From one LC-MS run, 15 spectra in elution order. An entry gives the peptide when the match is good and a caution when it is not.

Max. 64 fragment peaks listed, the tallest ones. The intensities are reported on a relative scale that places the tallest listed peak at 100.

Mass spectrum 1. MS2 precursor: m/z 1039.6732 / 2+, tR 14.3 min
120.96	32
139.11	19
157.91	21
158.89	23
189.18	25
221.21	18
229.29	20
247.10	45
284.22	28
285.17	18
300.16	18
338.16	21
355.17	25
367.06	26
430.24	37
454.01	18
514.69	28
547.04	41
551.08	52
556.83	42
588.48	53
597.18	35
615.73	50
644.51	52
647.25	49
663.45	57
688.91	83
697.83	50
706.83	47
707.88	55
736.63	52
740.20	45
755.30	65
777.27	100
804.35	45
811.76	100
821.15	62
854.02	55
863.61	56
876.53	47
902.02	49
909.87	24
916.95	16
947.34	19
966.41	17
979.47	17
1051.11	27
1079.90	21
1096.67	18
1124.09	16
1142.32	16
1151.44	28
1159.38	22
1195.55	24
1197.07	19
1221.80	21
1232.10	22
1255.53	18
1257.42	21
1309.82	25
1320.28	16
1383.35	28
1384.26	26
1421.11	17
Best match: none found

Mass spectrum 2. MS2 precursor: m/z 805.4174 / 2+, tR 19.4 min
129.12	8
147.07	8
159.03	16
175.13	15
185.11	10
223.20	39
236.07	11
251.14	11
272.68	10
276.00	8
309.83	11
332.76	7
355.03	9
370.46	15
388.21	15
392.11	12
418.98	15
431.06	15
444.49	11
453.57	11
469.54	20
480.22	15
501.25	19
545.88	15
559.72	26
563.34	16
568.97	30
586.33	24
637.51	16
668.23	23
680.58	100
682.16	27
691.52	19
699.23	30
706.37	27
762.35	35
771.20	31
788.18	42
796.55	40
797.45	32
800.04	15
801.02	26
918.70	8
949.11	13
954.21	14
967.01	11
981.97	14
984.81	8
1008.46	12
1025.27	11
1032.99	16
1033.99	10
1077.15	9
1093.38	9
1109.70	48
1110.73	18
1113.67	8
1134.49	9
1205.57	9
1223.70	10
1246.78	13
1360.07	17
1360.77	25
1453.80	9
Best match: HIHITQATETTTTR (60%)
Marked peaks:
129.12	8	unassigned
147.07	8	unassigned
159.03	16	unassigned
175.13	15	y1
185.11	10	unassigned
223.20	39	a2
236.07	11	unassigned
251.14	11	b2
272.68	10	unassigned
276.00	8	y2
309.83	11	unassigned
332.76	7	unassigned
355.03	9	unassigned
370.46	15	unassigned
388.21	15	b3
392.11	12	unassigned
418.98	15	unassigned
431.06	15	unassigned
444.49	11	unassigned
453.57	11	unassigned
469.54	20	unassigned
480.22	15	unassigned
501.25	19	b4
545.88	15	unassigned
559.72	26	unassigned
563.34	16	unassigned
568.97	30	unassigned
586.33	24	unassigned
637.51	16	unassigned
668.23	23	unassigned
680.58	100	y12^2
682.16	27	unassigned
691.52	19	unassigned
699.23	30	unassigned
706.37	27	unassigned
762.35	35	unassigned
771.20	31	unassigned
788.18	42	unassigned
796.55	40	prec-18^2
797.45	32	unassigned
800.04	15	unassigned
801.02	26	unassigned
918.70	8	unassigned
949.11	13	unassigned
954.21	14	unassigned
967.01	11	unassigned
981.97	14	unassigned
984.81	8	unassigned
1008.46	12	y9
1025.27	11	unassigned
1032.99	16	unassigned
1033.99	10	unassigned
1077.15	9	unassigned
1093.38	9	unassigned
1109.70	48	y10
1110.73	18	y10 13C
1113.67	8	unassigned
1134.49	9	unassigned
1205.57	9	y11-17 or a11
1223.70	10	unassigned
1246.78	13	unassigned
1360.07	17	unassigned
1360.77	25	unassigned
1453.80	9	unassigned

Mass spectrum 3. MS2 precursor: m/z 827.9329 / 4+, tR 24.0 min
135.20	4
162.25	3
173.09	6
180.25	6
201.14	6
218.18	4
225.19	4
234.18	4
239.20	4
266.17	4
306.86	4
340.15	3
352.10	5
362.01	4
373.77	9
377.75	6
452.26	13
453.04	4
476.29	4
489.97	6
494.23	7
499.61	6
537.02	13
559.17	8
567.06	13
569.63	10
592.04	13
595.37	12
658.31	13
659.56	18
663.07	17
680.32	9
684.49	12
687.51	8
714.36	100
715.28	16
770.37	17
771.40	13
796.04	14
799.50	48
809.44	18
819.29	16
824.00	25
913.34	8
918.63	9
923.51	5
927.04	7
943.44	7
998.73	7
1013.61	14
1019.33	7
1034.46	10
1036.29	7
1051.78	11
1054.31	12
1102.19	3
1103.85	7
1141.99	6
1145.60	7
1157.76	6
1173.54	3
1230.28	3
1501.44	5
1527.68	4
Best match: no confident match

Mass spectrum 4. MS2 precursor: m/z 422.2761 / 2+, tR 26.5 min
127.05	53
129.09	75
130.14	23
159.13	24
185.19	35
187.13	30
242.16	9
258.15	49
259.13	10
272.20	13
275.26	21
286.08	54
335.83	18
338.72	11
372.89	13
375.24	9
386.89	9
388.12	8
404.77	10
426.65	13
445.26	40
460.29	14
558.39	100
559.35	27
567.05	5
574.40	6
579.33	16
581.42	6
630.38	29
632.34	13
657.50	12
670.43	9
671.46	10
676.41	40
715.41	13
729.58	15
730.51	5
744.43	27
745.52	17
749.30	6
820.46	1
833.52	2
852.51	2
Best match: VWIGIKK (90%)
Marked peaks:
127.05	53	unassigned
129.09	75	y1-18
130.14	23	unassigned
159.13	24	W immonium
185.19	35	unassigned
187.13	30	unassigned
242.16	9	unassigned
258.15	49	a2
259.13	10	unassigned
272.20	13	unassigned
275.26	21	y2
286.08	54	b2
335.83	18	unassigned
338.72	11	unassigned
372.89	13	y6^2
375.24	9	unassigned
386.89	9	unassigned
388.12	8	unassigned
404.77	10	unassigned
426.65	13	unassigned
445.26	40	y4
460.29	14	unassigned
558.39	100	y5
559.35	27	y5 13C
567.05	5	unassigned
574.40	6	unassigned
579.33	16	unassigned
581.42	6	unassigned
630.38	29	unassigned
632.34	13	unassigned
657.50	12	unassigned
670.43	9	unassigned
671.46	10	unassigned
676.41	40	unassigned
715.41	13	unassigned
729.58	15	unassigned
730.51	5	unassigned
744.43	27	y6
745.52	17	y6 13C
749.30	6	unassigned
820.46	1	unassigned
833.52	2	unassigned
852.51	2	unassigned

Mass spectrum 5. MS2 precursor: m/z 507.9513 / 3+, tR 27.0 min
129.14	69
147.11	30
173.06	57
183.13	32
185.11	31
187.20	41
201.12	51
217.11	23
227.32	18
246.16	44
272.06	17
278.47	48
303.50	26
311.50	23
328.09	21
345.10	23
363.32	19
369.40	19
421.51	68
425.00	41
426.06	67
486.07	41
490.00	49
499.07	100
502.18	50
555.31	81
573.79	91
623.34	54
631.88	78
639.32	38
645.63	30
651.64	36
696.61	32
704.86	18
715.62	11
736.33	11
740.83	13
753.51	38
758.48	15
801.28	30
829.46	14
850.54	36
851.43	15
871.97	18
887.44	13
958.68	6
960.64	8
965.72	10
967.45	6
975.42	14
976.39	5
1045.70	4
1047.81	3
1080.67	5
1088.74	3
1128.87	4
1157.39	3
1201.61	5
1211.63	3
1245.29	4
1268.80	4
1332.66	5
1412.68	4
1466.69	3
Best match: AEQSKQPPTPLLGR (95%)
Marked peaks:
129.14	69	unassigned
147.11	30	unassigned
173.06	57	a2
183.13	32	b2-18
185.11	31	unassigned
187.20	41	unassigned
201.12	51	b2
217.11	23	unassigned
227.32	18	unassigned
246.16	44	unassigned
272.06	17	unassigned
278.47	48	y5^2
303.50	26	unassigned
311.50	23	unassigned
328.09	21	unassigned
345.10	23	y3
363.32	19	unassigned
369.40	19	unassigned
421.51	68	unassigned
425.00	41	unassigned
426.06	67	y8^2
486.07	41	unassigned
490.00	49	y9^2
499.07	100	unassigned
502.18	50	prec-18^3
555.31	81	y5
573.79	91	unassigned
623.34	54	unassigned
631.88	78	unassigned
639.32	38	unassigned
645.63	30	unassigned
651.64	36	unassigned
696.61	32	unassigned
704.86	18	unassigned
715.62	11	unassigned
736.33	11	unassigned
740.83	13	unassigned
753.51	38	y7
758.48	15	unassigned
801.28	30	unassigned
829.46	14	unassigned
850.54	36	y8
851.43	15	y8 13C
871.97	18	unassigned
887.44	13	unassigned
958.68	6	unassigned
960.64	8	y9-18
965.72	10	unassigned
967.45	6	b9
975.42	14	unassigned
976.39	5	unassigned
1045.70	4	unassigned
1047.81	3	unassigned
1080.67	5	unassigned
1088.74	3	y10-18
1128.87	4	unassigned
1157.39	3	unassigned
1201.61	5	unassigned
1211.63	3	unassigned
1245.29	4	unassigned
1268.80	4	unassigned
1332.66	5	unassigned
1412.68	4	unassigned
1466.69	3	unassigned

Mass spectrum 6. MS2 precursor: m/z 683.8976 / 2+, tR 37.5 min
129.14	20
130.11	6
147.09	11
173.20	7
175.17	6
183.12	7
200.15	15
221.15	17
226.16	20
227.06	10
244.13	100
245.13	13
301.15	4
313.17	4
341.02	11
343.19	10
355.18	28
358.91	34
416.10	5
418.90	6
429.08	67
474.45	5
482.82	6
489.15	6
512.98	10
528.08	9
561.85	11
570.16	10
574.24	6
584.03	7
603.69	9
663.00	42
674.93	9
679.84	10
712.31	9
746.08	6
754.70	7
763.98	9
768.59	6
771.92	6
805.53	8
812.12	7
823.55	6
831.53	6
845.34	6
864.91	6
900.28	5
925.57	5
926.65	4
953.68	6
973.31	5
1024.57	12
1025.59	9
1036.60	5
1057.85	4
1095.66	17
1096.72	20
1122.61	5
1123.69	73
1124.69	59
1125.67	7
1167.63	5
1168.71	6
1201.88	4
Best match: AQLEVRPVMVPK (99%)
Marked peaks:
129.14	20	y1-18
130.11	6	unassigned
147.09	11	y1
173.20	7	unassigned
175.17	6	unassigned
183.12	7	b2-17
200.15	15	b2
221.15	17	unassigned
226.16	20	y2-18
227.06	10	unassigned
244.13	100	y2
245.13	13	unassigned
301.15	4	unassigned
313.17	4	b3
341.02	11	unassigned
343.19	10	y3
355.18	28	unassigned
358.91	34	unassigned
416.10	5	unassigned
418.90	6	unassigned
429.08	67	unassigned
474.45	5	unassigned
482.82	6	unassigned
489.15	6	unassigned
512.98	10	b9^2
528.08	9	y9^2
561.85	11	unassigned
570.16	10	unassigned
574.24	6	unassigned
584.03	7	unassigned
603.69	9	unassigned
663.00	42	unassigned
674.93	9	prec-18^2
679.84	10	unassigned
712.31	9	unassigned
746.08	6	unassigned
754.70	7	unassigned
763.98	9	unassigned
768.59	6	unassigned
771.92	6	unassigned
805.53	8	unassigned
812.12	7	unassigned
823.55	6	unassigned
831.53	6	unassigned
845.34	6	unassigned
864.91	6	unassigned
900.28	5	unassigned
925.57	5	y8
926.65	4	y8 13C
953.68	6	unassigned
973.31	5	unassigned
1024.57	12	b9
1025.59	9	b9 13C
1036.60	5	y9-18
1057.85	4	unassigned
1095.66	17	a10
1096.72	20	unassigned
1122.61	5	unassigned
1123.69	73	b10
1124.69	59	b10 13C
1125.67	7	unassigned
1167.63	5	y10
1168.71	6	unassigned
1201.88	4	unassigned

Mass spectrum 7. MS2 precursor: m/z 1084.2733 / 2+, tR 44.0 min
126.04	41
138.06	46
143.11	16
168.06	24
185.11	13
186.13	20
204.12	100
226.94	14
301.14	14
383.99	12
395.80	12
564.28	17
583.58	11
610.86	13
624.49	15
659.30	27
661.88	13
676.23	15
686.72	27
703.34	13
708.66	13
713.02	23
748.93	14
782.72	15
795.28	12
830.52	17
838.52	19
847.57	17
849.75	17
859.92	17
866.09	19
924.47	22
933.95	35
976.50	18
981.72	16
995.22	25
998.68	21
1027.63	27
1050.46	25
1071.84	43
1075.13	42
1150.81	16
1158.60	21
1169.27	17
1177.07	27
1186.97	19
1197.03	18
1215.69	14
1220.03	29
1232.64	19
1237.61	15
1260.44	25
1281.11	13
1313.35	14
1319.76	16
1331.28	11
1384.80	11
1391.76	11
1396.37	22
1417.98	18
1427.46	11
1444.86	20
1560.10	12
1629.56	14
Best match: not identified

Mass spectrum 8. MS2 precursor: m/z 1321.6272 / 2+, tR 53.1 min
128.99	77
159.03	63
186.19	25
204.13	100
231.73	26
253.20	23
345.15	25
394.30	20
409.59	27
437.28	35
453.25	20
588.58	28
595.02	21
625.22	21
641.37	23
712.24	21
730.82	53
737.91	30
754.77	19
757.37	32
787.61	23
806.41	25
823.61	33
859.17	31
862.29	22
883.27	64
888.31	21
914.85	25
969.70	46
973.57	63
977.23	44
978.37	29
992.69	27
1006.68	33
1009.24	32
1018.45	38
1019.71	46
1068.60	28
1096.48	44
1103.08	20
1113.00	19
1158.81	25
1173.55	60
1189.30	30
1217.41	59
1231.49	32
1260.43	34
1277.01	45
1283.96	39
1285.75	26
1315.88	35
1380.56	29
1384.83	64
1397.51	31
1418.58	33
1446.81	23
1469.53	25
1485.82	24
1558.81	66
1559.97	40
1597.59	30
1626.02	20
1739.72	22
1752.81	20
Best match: no peptide assigned

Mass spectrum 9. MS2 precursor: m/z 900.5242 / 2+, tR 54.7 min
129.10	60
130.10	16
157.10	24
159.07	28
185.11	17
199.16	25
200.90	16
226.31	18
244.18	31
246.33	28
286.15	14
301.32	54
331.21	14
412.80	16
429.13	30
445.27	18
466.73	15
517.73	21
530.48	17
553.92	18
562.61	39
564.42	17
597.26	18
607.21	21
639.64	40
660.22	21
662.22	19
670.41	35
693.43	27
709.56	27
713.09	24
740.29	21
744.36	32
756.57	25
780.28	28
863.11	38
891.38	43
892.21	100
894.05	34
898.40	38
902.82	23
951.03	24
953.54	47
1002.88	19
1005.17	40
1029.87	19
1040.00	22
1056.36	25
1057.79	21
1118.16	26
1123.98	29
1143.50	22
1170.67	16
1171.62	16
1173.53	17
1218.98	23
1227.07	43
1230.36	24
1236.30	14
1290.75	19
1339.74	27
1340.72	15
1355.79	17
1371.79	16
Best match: RVLTYTIPISNQLGPK (90%)
Marked peaks:
129.10	60	a1
130.10	16	unassigned
157.10	24	unassigned
159.07	28	unassigned
185.11	17	unassigned
199.16	25	unassigned
200.90	16	unassigned
226.31	18	y2-18
244.18	31	y2
246.33	28	unassigned
286.15	14	unassigned
301.32	54	y3
331.21	14	unassigned
412.80	16	unassigned
429.13	30	unassigned
445.27	18	unassigned
466.73	15	unassigned
517.73	21	unassigned
530.48	17	unassigned
553.92	18	unassigned
562.61	39	unassigned
564.42	17	unassigned
597.26	18	unassigned
607.21	21	unassigned
639.64	40	unassigned
660.22	21	unassigned
662.22	19	unassigned
670.41	35	unassigned
693.43	27	unassigned
709.56	27	unassigned
713.09	24	unassigned
740.29	21	unassigned
744.36	32	unassigned
756.57	25	unassigned
780.28	28	unassigned
863.11	38	unassigned
891.38	43	prec-18^2
892.21	100	unassigned
894.05	34	unassigned
898.40	38	unassigned
902.82	23	unassigned
951.03	24	unassigned
953.54	47	y9
1002.88	19	unassigned
1005.17	40	unassigned
1029.87	19	unassigned
1040.00	22	unassigned
1056.36	25	unassigned
1057.79	21	b9
1118.16	26	unassigned
1123.98	29	unassigned
1143.50	22	unassigned
1170.67	16	unassigned
1171.62	16	unassigned
1173.53	17	unassigned
1218.98	23	unassigned
1227.07	43	unassigned
1230.36	24	unassigned
1236.30	14	unassigned
1290.75	19	unassigned
1339.74	27	unassigned
1340.72	15	unassigned
1355.79	17	unassigned
1371.79	16	unassigned

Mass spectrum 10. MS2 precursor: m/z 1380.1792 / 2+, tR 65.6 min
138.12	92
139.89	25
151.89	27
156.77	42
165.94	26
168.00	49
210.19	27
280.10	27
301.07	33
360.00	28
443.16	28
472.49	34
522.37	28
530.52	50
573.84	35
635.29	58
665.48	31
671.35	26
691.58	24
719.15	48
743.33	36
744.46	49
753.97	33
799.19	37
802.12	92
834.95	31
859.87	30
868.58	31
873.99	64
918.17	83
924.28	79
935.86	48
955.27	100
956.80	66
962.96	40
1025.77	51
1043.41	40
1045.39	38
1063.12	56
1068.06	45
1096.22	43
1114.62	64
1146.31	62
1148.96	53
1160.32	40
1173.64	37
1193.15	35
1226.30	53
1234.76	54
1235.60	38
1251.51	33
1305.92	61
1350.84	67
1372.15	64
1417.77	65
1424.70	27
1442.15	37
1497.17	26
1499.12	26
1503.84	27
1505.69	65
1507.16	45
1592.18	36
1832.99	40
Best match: no peptide assigned

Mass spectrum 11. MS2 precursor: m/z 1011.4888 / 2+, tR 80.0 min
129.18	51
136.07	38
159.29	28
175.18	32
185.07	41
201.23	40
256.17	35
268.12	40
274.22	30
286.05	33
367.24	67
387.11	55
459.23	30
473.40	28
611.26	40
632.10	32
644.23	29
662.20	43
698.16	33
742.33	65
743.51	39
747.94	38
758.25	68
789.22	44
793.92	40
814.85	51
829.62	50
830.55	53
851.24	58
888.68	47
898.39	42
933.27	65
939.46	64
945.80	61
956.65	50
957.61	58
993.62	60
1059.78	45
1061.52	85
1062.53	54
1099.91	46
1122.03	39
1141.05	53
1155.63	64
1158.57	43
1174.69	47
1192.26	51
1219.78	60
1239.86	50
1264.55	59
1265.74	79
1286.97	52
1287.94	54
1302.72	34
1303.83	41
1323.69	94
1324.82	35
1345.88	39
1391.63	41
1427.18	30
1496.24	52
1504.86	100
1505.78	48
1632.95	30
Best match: TATMLSDGAIYSSIDFTTK (90%)
Marked peaks:
129.18	51	y1-18
136.07	38	Y immonium
159.29	28	unassigned
175.18	32	unassigned
185.07	41	unassigned
201.23	40	unassigned
256.17	35	b3-18
268.12	40	unassigned
274.22	30	b3
286.05	33	unassigned
367.24	67	unassigned
387.11	55	b4-18
459.23	30	unassigned
473.40	28	unassigned
611.26	40	y5
632.10	32	unassigned
644.23	29	unassigned
662.20	43	unassigned
698.16	33	unassigned
742.33	65	unassigned
743.51	39	unassigned
747.94	38	unassigned
758.25	68	unassigned
789.22	44	unassigned
793.92	40	unassigned
814.85	51	unassigned
829.62	50	unassigned
830.55	53	unassigned
851.24	58	unassigned
888.68	47	unassigned
898.39	42	y8
933.27	65	unassigned
939.46	64	unassigned
945.80	61	unassigned
956.65	50	unassigned
957.61	58	unassigned
993.62	60	unassigned
1059.78	45	unassigned
1061.52	85	y9
1062.53	54	y9 13C
1099.91	46	unassigned
1122.03	39	unassigned
1141.05	53	unassigned
1155.63	64	unassigned
1158.57	43	unassigned
1174.69	47	y10
1192.26	51	unassigned
1219.78	60	unassigned
1239.86	50	unassigned
1264.55	59	unassigned
1265.74	79	unassigned
1286.97	52	unassigned
1287.94	54	unassigned
1302.72	34	y12
1303.83	41	unassigned
1323.69	94	unassigned
1324.82	35	unassigned
1345.88	39	unassigned
1391.63	41	unassigned
1427.18	30	unassigned
1496.24	52	unassigned
1504.86	100	y14
1505.78	48	y14 13C
1632.95	30	unassigned

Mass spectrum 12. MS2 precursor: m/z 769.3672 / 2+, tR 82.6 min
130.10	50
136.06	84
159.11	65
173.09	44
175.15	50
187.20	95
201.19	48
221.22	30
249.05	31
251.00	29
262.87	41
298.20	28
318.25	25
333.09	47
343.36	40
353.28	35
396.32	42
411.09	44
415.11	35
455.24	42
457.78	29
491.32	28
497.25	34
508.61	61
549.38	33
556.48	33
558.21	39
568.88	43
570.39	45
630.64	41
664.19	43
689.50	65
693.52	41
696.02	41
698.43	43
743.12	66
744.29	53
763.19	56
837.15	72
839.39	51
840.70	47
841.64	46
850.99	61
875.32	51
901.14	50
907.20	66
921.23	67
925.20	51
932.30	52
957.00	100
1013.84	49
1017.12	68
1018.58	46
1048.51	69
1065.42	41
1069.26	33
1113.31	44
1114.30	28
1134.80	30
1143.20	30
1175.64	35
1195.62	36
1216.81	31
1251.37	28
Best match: no reliable match

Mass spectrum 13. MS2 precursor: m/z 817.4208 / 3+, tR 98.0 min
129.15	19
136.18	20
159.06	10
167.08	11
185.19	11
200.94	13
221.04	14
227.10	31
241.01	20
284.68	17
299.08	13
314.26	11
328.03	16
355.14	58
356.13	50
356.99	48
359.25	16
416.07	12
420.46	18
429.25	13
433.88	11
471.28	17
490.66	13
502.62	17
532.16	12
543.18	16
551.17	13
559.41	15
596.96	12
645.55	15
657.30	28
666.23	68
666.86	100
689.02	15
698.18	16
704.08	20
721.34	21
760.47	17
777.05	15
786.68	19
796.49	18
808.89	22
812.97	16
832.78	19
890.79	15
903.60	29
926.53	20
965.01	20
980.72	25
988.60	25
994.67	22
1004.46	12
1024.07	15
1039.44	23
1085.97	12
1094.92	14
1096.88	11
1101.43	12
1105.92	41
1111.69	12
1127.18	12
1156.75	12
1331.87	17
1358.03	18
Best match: unidentified

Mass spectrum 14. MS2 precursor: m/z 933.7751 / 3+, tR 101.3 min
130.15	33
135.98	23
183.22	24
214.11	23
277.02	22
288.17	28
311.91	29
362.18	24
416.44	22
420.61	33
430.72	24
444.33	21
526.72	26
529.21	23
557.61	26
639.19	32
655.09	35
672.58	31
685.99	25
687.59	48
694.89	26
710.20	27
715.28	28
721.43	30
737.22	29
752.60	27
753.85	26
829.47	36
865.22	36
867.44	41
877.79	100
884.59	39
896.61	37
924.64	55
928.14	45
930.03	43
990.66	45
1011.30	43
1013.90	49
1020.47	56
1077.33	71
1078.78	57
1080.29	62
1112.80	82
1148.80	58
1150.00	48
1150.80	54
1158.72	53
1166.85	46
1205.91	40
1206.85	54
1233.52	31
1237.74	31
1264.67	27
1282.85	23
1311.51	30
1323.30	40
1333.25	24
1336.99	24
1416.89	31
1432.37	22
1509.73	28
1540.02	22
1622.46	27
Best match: unknown

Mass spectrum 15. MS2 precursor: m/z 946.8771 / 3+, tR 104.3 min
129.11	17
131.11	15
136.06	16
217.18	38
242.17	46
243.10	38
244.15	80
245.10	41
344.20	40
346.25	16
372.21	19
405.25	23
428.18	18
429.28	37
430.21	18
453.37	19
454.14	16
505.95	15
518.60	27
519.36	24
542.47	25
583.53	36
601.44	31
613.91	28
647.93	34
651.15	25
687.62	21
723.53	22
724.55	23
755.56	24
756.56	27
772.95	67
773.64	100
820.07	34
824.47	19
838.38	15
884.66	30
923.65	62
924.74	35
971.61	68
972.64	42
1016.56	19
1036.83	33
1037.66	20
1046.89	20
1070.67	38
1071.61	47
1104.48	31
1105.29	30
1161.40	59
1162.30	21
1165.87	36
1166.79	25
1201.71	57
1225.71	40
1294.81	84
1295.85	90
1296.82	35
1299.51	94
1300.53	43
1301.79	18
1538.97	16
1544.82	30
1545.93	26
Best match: GVVLRVVTVLEEPFVMVSENVLGKPK (99%)
Marked peaks:
129.11	17	a2 or y1-18
131.11	15	unassigned
136.06	16	unassigned
217.18	38	unassigned
242.17	46	unassigned
243.10	38	unassigned
244.15	80	y2
245.10	41	unassigned
344.20	40	unassigned
346.25	16	unassigned
372.21	19	y3
405.25	23	unassigned
428.18	18	unassigned
429.28	37	y4
430.21	18	unassigned
453.37	19	unassigned
454.14	16	unassigned
505.95	15	unassigned
518.60	27	unassigned
519.36	24	unassigned
542.47	25	y5
583.53	36	b11^2
601.44	31	unassigned
613.91	28	unassigned
647.93	34	b12^2
651.15	25	y12^2
687.62	21	b13-18^2
723.53	22	b7
724.55	23	y13^2
755.56	24	y7
756.56	27	unassigned
772.95	67	y14^2
773.64	100	unassigned
820.07	34	unassigned
824.47	19	y22^3 or b8
838.38	15	unassigned
884.66	30	y8
923.65	62	b9
924.74	35	b9 13C
971.61	68	y9
972.64	42	y9 13C
1016.56	19	unassigned
1036.83	33	b10
1037.66	20	b10 13C
1046.89	20	unassigned
1070.67	38	y10
1071.61	47	unassigned
1104.48	31	unassigned
1105.29	30	unassigned
1161.40	59	unassigned
1162.30	21	unassigned
1165.87	36	b11
1166.79	25	b11 13C
1201.71	57	y11
1225.71	40	unassigned
1294.81	84	b12
1295.85	90	unassigned
1296.82	35	unassigned
1299.51	94	unassigned
1300.53	43	unassigned
1301.79	18	unassigned
1538.97	16	b14
1544.82	30	y14
1545.93	26	y14 13C

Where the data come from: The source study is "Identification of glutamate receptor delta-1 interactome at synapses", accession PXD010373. Species of origin: Mus musculus. The study maps proteins that bind the glutamate receptor delta-1 (GluD1) at developing synapses, to explain how it organises inhibitory synapses. GluD1 was immunoprecipitated from synaptic membrane fractions of postnatal day 15 mouse brains in three independent replicates, each compared with a control pull-down using total rabbit IgG. Conditions of this sample: strain: Swiss; material: brain synaptic membrane fraction; time: postnatal day 15; extract: immunoprecipitation, on-bead tryptic digest. Enzyme used for proteolysis: trypsin. Peptides were fragmented with HCD and the spectra were recorded on Orbitrap Fusion Lumos. Expect fragment mass errors of up to 0.5 m/z.